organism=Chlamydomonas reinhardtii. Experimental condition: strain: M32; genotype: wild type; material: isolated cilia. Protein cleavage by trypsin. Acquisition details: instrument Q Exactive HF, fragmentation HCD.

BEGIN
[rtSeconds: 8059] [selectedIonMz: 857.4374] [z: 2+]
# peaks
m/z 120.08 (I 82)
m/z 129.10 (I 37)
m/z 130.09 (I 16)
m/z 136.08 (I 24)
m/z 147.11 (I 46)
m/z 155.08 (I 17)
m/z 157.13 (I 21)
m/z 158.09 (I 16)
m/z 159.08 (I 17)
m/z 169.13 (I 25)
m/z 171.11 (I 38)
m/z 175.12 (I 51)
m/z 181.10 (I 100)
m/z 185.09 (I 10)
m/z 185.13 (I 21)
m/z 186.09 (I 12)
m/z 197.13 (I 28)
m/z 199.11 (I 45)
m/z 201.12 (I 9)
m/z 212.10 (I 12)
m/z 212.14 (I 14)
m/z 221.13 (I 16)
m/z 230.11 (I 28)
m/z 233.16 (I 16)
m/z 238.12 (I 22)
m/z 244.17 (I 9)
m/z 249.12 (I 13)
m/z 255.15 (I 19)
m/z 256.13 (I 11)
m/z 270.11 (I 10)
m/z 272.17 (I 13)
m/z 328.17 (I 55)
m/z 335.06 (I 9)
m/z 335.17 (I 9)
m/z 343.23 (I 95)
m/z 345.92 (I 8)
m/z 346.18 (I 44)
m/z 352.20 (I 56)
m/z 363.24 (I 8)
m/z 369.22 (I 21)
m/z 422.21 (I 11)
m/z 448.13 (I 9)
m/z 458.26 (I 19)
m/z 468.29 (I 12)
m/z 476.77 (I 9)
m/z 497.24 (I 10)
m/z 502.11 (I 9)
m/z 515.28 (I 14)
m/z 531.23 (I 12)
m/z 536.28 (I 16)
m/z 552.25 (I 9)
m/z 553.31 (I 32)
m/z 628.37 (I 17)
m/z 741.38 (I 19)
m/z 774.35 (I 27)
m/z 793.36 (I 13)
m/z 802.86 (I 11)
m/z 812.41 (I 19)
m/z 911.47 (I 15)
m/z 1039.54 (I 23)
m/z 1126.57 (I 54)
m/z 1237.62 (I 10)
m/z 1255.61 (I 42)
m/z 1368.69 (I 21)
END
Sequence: PTFIESGAVAGMPSPPR
How sure: 0.99
Other contenders: none in contention
Mods: none
Formula: C76H120N20O23S
Error: +2.7 ppm
Share of listed intensity explained: 54%
Cleavages seen: 12 of 16
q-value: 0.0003
Termini: one end was not made by the enzyme
Fragment annotation: b2-H2O+ = 181.10, imm(F) = 120.08, y3-NH3+ = 352.20, b3-H2O+ = 328.17, y12+ = 1126.57, y1+ = 175.12, b2+ = 199.11, b3+ = 346.18, y13+ = 1255.61, a2+ = 171.11, y5+ = 553.31, y11+ = 1039.54, y14+ = 1368.69, y3+ = 369.22, y2-NH3+ = 255.15, y7+ = 741.38, y8+ = 812.41, y5-NH3+ = 536.28, int TF-CO = 221.13, y1-NH3+ = 158.09, y9+ = 911.47, int TF = 249.12, y2+ = 272.17, y13-H2O+ = 1237.62, int PS = 185.09